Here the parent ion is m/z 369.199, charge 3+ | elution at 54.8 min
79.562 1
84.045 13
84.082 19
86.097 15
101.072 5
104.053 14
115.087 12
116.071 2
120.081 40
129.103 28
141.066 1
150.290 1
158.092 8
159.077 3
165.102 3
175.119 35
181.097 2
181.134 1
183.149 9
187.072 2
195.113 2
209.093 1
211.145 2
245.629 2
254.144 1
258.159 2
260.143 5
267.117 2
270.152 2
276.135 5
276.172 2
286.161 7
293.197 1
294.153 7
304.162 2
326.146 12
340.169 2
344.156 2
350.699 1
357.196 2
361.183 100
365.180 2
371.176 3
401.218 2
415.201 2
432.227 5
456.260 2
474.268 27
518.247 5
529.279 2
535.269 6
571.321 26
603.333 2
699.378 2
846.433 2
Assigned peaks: 175.12 [y1 +R], 304.16 [y2 +E], 361.18 [y3 +G], 181.10 [y3^2+], 474.27 [y4 +L], 571.32 [y5 +P], 286.16 [y5^2+], 699.38 [y6 +Q], 260.14 [b2 +MK], 535.27 [b4 +FQ], 158.09 [y1-17], 344.16 [y3-17], 456.26 [y4-18], 518.25 [b4-17], 159.08 [int GE-28], 183.15 [int PL-28], 187.07 [int GE], 211.15 [int PL], 276.14 [int FQ], 276.17 [int KF], 84.05 [immonium E-18], 84.08 [immonium K-17], 86.10 [immonium L/I], 101.07 [immonium Q], 104.05 [immonium M], 120.08 [immonium F]
Call: MKFQPLGER
Probability correct: 98%
Modified residues: none
Formula: C49H80N14O13S
Share of listed intensity explained: 77%
Backbone bonds with an ion: 7 of 8
Protein match: Co-chaperonin GroES (groES, P0A0R3)

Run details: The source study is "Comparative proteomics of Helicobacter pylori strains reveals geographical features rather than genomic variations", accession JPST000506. Sample conditions: organism: Helicobacter pylori. Protease used: trypsin.